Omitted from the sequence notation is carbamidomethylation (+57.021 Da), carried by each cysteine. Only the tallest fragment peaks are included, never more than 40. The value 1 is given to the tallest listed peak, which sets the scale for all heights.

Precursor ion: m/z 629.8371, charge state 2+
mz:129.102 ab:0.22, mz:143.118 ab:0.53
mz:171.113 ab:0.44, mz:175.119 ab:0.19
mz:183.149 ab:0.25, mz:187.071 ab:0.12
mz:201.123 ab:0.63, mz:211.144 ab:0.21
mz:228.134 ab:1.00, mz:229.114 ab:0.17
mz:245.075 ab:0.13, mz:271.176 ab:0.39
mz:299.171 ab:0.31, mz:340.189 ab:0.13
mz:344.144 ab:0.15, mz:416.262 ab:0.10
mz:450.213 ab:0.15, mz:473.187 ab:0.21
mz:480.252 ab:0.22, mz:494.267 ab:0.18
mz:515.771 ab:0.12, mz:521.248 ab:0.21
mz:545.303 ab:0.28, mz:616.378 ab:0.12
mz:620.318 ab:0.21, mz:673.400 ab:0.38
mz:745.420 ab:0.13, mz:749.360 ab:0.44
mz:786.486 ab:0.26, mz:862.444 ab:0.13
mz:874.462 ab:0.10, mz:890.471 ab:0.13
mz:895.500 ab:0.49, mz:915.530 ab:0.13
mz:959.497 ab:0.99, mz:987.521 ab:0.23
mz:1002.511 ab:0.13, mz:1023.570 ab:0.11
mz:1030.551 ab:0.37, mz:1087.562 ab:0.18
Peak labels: 175.119 [y(1)], 201.123 [a(2)], 229.114 [b(2)], 271.176 [y(2)-NH3], 344.144 [b(3)], 416.262 [y(3)], 473.187 [b(4)], 545.303 [y(4)], 673.400 [y(5)], 786.486 [y(6)], 915.530 [y(7)], 1030.551 [y(8)]
Ranking:
#1 DIDELKEQLR | high
Theoretical neutral mass: 1257.6565 Da | Mass error: +2.5 ppm | Bond coverage: 7 of 9 | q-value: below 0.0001 | Neutral mass: 1257.660 Da | Order not fixed by the main ion series: D1-I2, Q8-L9
Likely also present: AVGAPIEVAGM(+15.99)AR/2 at m/z 629.33, with 171.113 [b(2)], 228.134 [b(3)], 299.171 [b(4)], 450.213 [y(4)], 521.248 [y(5)], 620.318 [y(6)], 749.360 [y(7)], 862.444 [y(8)], 959.497 [y(9)], 1087.562 [y(11)]

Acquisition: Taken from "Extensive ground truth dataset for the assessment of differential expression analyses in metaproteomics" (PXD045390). Protease: trypsin. Peptides were fragmented with HCD and the spectra were recorded on Orbitrap Exploris 480.